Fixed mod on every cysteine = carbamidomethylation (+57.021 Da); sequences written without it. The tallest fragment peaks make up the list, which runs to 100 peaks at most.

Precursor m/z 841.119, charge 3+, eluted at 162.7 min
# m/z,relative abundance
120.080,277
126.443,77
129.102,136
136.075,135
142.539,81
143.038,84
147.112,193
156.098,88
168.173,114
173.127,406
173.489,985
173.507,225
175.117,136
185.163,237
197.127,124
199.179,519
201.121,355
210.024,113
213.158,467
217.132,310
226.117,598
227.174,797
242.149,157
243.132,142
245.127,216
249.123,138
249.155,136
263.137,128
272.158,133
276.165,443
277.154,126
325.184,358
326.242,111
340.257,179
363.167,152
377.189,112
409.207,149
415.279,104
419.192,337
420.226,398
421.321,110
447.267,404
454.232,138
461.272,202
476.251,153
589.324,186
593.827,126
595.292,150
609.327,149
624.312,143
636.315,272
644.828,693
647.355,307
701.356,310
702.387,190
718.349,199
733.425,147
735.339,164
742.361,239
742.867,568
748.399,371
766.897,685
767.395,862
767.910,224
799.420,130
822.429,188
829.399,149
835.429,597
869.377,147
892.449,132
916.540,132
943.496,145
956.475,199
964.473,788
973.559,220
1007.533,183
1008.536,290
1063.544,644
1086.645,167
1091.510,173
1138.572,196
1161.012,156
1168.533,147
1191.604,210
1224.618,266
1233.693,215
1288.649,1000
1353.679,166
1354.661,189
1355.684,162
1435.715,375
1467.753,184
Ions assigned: 147.11 (y1), 420.23 (y3), 647.36 (y6), 748.40 (y7), 835.43 (y8), 964.47 (y9), 1063.54 (y10), 1191.60 (y11), 1288.65 (y12), 644.83 (y12++), 718.35 (y13++), 227.17 (b2), 340.26 (b3), 916.54 (b8), 973.56 (b9), 1086.65 (b10), 1233.69 (b11), 129.10 (y1-H2O), 636.32 (y12-NH3++), 199.18 (a2), 272.16 (LTG internal), 325.18 (PQV internal), 363.17 (YAQ internal), 419.19 (TGLM(+15.99) internal), 461.27 (IIYA internal), 476.25 (IYAQ internal), 136.08 (immonium Y)
First choice: LIIYAQLTGLM(+15.99)PQVESTGAVCLK
Certainty: firm
Chemical formula: C112H189N27O34S2
Intensity explained: 39%
Backbone bonds with an ion: 14 of 22
Protein's organism: Mus musculus
Stretches of unproven order: Y4-T8, G18-V20, C21-L22

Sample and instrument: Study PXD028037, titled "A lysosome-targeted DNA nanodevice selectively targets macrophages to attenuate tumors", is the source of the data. This sample is of Mus musculus origin. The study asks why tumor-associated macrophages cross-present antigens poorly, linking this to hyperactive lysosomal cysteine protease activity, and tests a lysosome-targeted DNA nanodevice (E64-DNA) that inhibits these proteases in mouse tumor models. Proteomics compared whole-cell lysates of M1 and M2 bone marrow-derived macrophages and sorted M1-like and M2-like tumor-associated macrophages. Cells lysed in 4% sodium deoxycholate, reduced with DTT, alkylated with iodoacetamide, trypsin digested overnight, SDC removed by TFA precipitation, desalted on Oasis HLB µElution plate; LC-MS/MS on Orbitrap Fusion Lumos. Proteolytic enzyme: trypsin. Spectra were acquired by HCD fragmentation; the instrument was Orbitrap Fusion Lumos.